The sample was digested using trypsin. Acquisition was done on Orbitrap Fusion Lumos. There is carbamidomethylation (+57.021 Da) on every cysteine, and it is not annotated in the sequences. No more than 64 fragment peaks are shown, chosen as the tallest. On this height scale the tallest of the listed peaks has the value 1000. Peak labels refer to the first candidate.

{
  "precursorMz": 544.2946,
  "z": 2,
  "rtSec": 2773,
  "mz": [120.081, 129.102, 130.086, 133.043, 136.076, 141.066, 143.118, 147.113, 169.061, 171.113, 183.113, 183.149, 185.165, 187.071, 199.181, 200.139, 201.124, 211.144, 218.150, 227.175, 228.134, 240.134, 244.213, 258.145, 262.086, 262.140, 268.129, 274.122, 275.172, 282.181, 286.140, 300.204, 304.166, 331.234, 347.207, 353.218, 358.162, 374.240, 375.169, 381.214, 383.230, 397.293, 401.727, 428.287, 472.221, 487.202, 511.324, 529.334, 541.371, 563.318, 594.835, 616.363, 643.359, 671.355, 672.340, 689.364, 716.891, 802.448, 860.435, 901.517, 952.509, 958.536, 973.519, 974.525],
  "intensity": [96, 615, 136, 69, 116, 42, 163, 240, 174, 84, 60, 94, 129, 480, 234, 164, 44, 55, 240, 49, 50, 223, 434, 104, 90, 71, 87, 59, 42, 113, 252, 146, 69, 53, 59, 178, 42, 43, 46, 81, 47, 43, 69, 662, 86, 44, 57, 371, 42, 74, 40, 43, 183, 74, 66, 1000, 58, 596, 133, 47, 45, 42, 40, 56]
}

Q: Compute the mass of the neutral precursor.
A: Neutral mass = 2 × (m/z − 1.00728) = 1086.575 Da.

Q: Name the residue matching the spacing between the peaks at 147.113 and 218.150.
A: Spacing 71.037 -> alanine (A), residue mass 71.037.

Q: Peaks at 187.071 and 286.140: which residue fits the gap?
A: Difference 99.069, in line with valine (V) (residue mass 99.068).

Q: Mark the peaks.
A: y1+ +K at 147.11; y2+ +A at 218.15; y3+ +I at 331.23; y4+ +P at 428.29; y5+ +T at 529.33; y6+ +C at 689.36; y7+ +I at 802.45; y7++ at 401.73; y8+ +V at 901.52; y9+ +G at 958.54; b2+ +EG at 187.07; b3+ +V at 286.14; y1-H2O+ at 129.10; y1-NH3+ at 130.09; y2-H2O+ at 200.14; y2-NH3+ at 201.12; y5-H2O+ at 511.32; y6-H2O+ at 671.36; y6-NH3+ at 672.34; b2-H2O+ at 169.06; b3-H2O+ at 268.13; b4-H2O+ at 381.21; a3+ at 258.15; internal PI-CO at 183.15; internal PI at 211.14; internal CT at 262.09; internal IC at 274.12; internal PIA at 282.18; internal ICT at 375.17; internal TPIA at 383.23; internal ICTP at 472.22; imm C(cam) at 133.04

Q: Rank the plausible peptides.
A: {"EGVICTPIAK": "99%"}

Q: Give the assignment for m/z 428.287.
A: m/z 428.287: y4+, the last 4 residues (PIAK), charge 1+.

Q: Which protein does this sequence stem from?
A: Inositol-3-phosphate synthase (EHI_070720, C4M5S9), residues 33 to 42; the same sequence is also encoded elsewhere (other genes: 1).

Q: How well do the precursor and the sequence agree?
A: Error in ppm: +0.3 (calculated m/z 544.2944).

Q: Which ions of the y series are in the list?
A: y1, y2, y3, y4, y5, y6, y7, y8 and y9.